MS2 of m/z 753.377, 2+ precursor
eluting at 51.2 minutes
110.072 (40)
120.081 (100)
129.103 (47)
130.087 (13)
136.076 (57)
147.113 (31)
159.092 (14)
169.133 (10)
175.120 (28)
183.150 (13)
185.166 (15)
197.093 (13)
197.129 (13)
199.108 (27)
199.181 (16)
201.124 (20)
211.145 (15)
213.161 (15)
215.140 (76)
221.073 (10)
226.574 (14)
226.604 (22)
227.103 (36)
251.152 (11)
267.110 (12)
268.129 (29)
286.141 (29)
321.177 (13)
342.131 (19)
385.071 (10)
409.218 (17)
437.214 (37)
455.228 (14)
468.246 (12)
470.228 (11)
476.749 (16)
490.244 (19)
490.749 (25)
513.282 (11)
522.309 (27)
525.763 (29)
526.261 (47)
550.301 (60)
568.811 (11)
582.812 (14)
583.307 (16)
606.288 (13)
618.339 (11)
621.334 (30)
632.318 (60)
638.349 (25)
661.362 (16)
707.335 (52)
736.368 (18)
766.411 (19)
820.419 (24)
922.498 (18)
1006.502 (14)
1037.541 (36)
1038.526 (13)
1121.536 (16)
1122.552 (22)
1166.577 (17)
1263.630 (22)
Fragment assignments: {"147.113": "y1 +K", "321.177": "y3 +SS", "468.246": "y4 +F", "638.349": "y6 +GL", "766.411": "y7 +Q", "922.498": "y9 +GV", "1037.541": "y10 +D", "1166.577": "y11 +E", "1263.630": "y12 +P", "632.318": "y12^2+", "1038.526": "b10", "129.103": "y1-H2O", "130.087": "y1-NH3", "621.334": "y6-NH3", "215.140": "a2", "342.131": "internal PED", "120.081": "Imm-F"}
Candidates, best first:
1. EIPEDGVQGLFSSK	near certain, 99%
Modified residues: none; Chemical formula: C66H104N16O24; Matched intensity: 35%

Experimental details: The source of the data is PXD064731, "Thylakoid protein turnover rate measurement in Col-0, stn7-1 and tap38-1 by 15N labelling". The analysed material came from Arabidopsis thaliana. Conditions of this sample: strain: Col-0; genotype: wild type; treatment: 15N metabolic labelling. Digest: trypsin. MS2 spectra: HCD, acquired on Orbitrap Exploris 240.